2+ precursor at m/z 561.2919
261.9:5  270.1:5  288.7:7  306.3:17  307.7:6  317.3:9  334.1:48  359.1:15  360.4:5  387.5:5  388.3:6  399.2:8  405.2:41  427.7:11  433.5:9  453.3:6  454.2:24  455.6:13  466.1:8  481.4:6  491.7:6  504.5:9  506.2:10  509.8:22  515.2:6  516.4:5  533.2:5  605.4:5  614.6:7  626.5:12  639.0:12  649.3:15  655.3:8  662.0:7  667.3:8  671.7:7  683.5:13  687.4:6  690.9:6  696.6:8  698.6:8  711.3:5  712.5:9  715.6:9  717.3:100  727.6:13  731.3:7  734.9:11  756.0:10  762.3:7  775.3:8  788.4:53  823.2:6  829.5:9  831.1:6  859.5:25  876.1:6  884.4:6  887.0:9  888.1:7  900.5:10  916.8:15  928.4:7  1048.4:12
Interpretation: [Carbamidomethyl]-FEAPLFNAR
Confidence: speculative
Close rivals: FE[Carbamidomethyl]APLFNAR - speculative
Too few site-determining ions to place the modification firmly.
Measured neutral mass: 1120.569 Da
Ion assignments, taking the likeliest candidate: 306.3 is a2+; 334.1 is b2+; 359.1 is y6++; 405.2 is b3+; 717.3 is y6+; 762.3 is b6+; 788.4 is y7+; 859.5 is b7-NH3+

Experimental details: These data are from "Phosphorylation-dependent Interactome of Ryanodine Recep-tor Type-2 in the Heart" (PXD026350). The sample comes from Mus musculus. Experimental condition: material: heart ventricle lysate. Peptides were generated by digestion with trypsin. MS/MS on LTQ Orbitrap Discovery, fragmentation by CID. Fragments were measured at unit resolution, so match them within 0.5 m/z.